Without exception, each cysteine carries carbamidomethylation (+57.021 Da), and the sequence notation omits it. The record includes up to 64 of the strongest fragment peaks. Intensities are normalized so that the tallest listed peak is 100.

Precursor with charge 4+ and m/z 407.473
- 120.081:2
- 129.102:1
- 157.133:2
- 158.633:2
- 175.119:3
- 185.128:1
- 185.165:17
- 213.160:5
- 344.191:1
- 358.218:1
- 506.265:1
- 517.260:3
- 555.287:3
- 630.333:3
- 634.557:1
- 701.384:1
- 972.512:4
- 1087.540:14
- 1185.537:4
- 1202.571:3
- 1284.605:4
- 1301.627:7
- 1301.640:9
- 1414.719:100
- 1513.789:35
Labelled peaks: 175.12 (y1 +R), 344.19 (y5++), 972.51 (y7 +RE), 1087.54 (y8 +D), 1202.57 (y9 +D), 1301.64 (y10 +V), 1414.72 (y11 +L), 1513.79 (y12 +V), 213.16 (b2 +IV), 1185.54 (y9-NH3), 1284.61 (y10-NH3), 185.17 (a2)
First choice: IVLVDDRECPVRR - 0.99
Theoretical neutral mass: 1625.8672 Da | Intensity explained: 88% | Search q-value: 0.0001 | From protein: Phosphoribosylformylglycinamidine synthase (PFAS, O15067) | Order not fixed by the main ion series: R7-E8, C9-R12

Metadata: The sample under study is from Homo sapiens. Conditions of this sample: strain: HCT116; material: cells; treatment: DSP crosslinking; extract: immunoprecipitation, on-bead tryptic digest. Proteolysis was carried out with trypsin. Spectra were acquired on Q Exactive Plus. Processing: isotope clusters collapsed and converted to charge 1; other peaks left as measured.